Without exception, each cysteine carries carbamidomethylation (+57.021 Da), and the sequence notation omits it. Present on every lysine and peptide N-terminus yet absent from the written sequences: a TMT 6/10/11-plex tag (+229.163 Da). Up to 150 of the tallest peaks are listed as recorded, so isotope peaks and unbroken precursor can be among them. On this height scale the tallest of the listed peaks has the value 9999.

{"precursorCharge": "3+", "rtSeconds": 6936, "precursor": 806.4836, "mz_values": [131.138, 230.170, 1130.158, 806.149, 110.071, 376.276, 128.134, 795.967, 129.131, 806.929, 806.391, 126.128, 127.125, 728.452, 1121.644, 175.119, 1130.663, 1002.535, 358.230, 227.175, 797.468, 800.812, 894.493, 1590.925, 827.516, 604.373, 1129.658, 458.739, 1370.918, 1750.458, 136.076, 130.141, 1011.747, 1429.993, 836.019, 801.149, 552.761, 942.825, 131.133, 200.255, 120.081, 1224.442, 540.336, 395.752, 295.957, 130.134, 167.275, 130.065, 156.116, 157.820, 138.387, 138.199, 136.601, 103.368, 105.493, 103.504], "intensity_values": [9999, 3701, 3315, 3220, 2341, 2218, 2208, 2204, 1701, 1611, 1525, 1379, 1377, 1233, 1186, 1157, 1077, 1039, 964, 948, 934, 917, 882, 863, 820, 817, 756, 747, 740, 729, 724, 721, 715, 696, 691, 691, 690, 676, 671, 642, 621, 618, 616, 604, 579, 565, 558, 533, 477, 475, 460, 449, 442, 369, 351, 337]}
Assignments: 131.14 -> reporter | 230.17 -> whole tag | 376.28 -> y1 | 128.13 -> reporter | 795.97 -> y9(2+) | 129.13 -> reporter | 126.13 -> reporter | 127.13 -> reporter | 728.45 -> b5 | 358.23 -> b1 | 800.81 -> parent-NH3(3+) | 894.49 -> y5 | 1590.93 -> y9 | 827.52 -> b6 | 130.14 -> reporter | 836.02 -> b11(2+) | 801.15 -> parent-NH3(3+) iso1 | 131.13 -> reporter | 120.08 -> imm. F | 130.13 -> reporter
Peptide: QLTVGVPKEIFQNEK - 90%
Mods: only the fixed ones; Formula: C102[13C]12H188N23[15N]3O30; Precursor error: -0.4 ppm; Bonds covered: 6 of 14; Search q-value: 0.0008; From protein: proton-translocating NAD(P)(+) transhydrogenase (NNT, A0ABI7ZK95); Residues: 58-72; Organism: Felis catus; Measured neutral mass: 2416.429 Da; Order taken from the database: L2-G5, P7-I10, Q12-E14

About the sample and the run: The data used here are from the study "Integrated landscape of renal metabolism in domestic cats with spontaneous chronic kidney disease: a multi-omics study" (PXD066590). Organism: Felis catus. Experimental condition: material: kidney medulla. The digest was prepared with trypsin. The spectra were recorded on Orbitrap Fusion Lumos.